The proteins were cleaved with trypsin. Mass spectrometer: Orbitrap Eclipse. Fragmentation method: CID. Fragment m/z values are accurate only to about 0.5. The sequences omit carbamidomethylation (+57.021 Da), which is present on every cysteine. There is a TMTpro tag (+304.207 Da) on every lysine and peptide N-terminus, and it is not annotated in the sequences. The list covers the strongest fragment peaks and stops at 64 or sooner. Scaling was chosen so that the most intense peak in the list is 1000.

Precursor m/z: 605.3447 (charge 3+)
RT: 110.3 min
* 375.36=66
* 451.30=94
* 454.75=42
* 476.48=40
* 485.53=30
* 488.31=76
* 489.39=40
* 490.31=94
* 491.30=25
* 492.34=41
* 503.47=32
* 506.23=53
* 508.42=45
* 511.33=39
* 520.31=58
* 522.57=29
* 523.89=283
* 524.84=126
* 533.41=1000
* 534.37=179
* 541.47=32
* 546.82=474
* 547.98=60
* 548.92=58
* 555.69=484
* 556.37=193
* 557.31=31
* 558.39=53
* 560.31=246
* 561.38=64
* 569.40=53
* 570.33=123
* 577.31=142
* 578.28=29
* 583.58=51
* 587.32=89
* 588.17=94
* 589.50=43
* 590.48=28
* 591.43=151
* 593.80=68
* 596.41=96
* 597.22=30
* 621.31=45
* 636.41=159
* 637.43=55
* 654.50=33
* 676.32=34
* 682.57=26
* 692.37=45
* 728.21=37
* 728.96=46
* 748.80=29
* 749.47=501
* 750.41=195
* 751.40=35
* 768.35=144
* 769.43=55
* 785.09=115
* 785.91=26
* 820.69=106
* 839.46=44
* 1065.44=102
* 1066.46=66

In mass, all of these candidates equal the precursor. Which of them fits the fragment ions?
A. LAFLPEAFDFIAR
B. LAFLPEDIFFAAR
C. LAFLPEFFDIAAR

Pick A, LAFLPEAFDFIAR. b and y ions that find a matching peak: 10 for A, 7 for B and 8 for C.

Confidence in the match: very strong
Identified fragments: 533.41 is y(9)(2+); 749.47 is b(4); 523.89 is b(7)(2+); 750.41 is b(4) iso1; 636.41 is b(3); 768.35 is y(6); 785.09 is b(11)(2+); 820.69 is b(12)(2+); 1065.44 is y(9); 1066.46 is y(9) iso1; 637.43 is b(3) iso1; 769.43 is y(6) iso1; 506.23 is y(4); 621.31 is y(5); 839.46 is y(7)